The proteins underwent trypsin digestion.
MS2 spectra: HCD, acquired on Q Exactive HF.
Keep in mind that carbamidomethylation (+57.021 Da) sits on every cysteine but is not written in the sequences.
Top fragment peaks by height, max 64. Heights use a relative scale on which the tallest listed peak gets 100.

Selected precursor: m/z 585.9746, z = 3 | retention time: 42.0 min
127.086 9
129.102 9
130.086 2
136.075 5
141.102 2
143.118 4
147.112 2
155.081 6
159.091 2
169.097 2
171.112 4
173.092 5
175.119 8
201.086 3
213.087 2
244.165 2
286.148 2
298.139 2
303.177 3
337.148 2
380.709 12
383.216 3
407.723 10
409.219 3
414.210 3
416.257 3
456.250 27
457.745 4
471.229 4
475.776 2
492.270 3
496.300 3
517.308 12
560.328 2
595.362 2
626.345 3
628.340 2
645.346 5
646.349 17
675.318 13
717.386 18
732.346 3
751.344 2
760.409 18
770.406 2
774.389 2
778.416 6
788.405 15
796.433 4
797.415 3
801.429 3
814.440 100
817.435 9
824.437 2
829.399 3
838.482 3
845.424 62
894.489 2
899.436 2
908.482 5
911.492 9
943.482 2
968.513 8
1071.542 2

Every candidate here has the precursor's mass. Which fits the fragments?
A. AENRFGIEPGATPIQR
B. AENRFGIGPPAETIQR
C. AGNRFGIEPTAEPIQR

Answer: B

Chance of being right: 99%
Peak annotations:
y1+ 175.119
y2+ 303.177
y3+ 416.257
y4+ 517.308
y5+ 646.349
y6+ 717.386
y7+ 814.440
y7++ 407.723
y8+ 911.492
y8++ 456.250
y9+ 968.513
y14++ 778.416
b2+ 201.086
b4+ 471.229
b6+ 675.318
b7+ 788.405
b8+ 845.424
y2-NH3+ 286.148
y5-H2O+ 628.340
y7-H2O+ 796.433
y7-NH3+ 797.415
b8-H2O++ 414.210
a2+ 173.092
a7+ 760.409
a8+ 817.435
GP-CO internal 127.086
PA-CO internal 141.102
GI-CO internal 143.118
GP internal 155.081
PA internal 169.097
GI internal 171.112
PAE internal 298.139